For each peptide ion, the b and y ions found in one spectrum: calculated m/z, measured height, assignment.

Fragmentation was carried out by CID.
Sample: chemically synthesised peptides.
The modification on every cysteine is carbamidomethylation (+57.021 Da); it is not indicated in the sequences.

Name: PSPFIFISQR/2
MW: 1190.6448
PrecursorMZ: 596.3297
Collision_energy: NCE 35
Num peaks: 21
175.12 1 y(1)
185.09 4 b(2)
282.14 1 b(3)
303.18 2 y(2)
382.23 1 y(6)++
390.21 10 y(3)
429.21 3 b(4)
455.76 1 y(7)++
503.29 8 y(4)
504.29 100 y(8)++
542.30 9 b(5)
547.80 5 y(9)++
650.36 25 y(5)
689.37 4 b(6)
763.45 12 y(6)
802.45 6 b(7)
889.48 2 b(8)
910.51 4 y(7)
1007.57 37 y(8)
1017.54 1 b(9)
1094.60 2 y(9)

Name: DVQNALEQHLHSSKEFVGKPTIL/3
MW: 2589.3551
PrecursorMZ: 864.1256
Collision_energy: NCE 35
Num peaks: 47
245.19 1 y(2)
286.19 2 y(5)++
343.16 11 b(3)
346.23 3 y(3)
443.29 29 y(4)
457.20 6 b(4)
502.29 2 y(9)++
518.25 2 b(9)++
528.24 23 b(5)
566.34 7 y(10)++
571.38 9 y(5)
628.40 55 y(6)
641.33 17 b(6)
643.32 11 b(11)++
653.37 11 y(12)++
686.83 19 b(12)++
721.90 37 y(13)++
727.47 21 y(7)
730.35 17 b(13)++
778.45 38 y(14)++
794.40 49 b(14)++
858.92 2 b(15)++
874.54 15 y(8)
898.43 12 b(8)
932.45 28 b(16)++
975.53 50 y(17)++
981.99 57 b(17)++
1003.58 35 y(9)
1010.50 31 b(18)++
1032.07 88 y(18)++
1035.49 12 b(9)
1067.59 49 y(19)++
1074.55 100 b(19)++
1123.07 21 b(20)++
1124.61 76 y(20)++
1131.68 11 y(10)
1148.57 20 b(10)
1173.60 17 b(21)++
1188.64 7 y(21)++
1218.71 8 y(11)
1230.14 7 b(22)++
1285.63 11 b(11)
1305.74 8 y(12)
1372.66 3 b(12)
1442.80 7 y(13)
1459.69 14 b(13)
1587.79 2 b(14)

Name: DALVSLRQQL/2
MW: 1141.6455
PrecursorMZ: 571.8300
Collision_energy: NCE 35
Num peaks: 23
187.07 7 b(2)
260.16 5 y(2)
300.16 49 b(3)
329.21 1 y(5)++
372.72 2 y(6)++
378.22 1 b(7)++
388.22 6 y(3)
399.22 42 b(4)
422.26 6 y(7)++
442.25 5 b(8)++
486.26 10 b(5)
506.28 43 b(9)++
514.32 1 y(9)++
544.32 27 y(4)
599.34 8 b(6)
657.40 18 y(5)
744.44 100 y(6)
755.44 25 b(7)
843.50 36 y(7)
883.50 15 b(8)
956.59 2 y(8)
1011.56 4 b(9)
1027.63 1 y(9)

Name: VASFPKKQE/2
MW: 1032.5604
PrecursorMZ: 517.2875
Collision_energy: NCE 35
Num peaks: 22
148.06 1 y(1)
171.11 15 b(2)
258.14 24 b(3)
276.12 6 y(2)
315.18 17 y(5)++
315.68 17 b(6)++
379.73 10 b(7)++
388.72 18 y(6)++
404.21 11 y(3)
405.21 6 b(4)
432.23 99 y(7)++
443.76 24 b(8)++
467.75 76 y(8)++
502.27 6 b(5)
532.31 3 y(4)
629.36 100 y(5)
630.36 30 b(6)
758.46 44 b(7)
776.43 17 y(6)
863.46 36 y(7)
886.51 4 b(8)
934.50 3 y(8)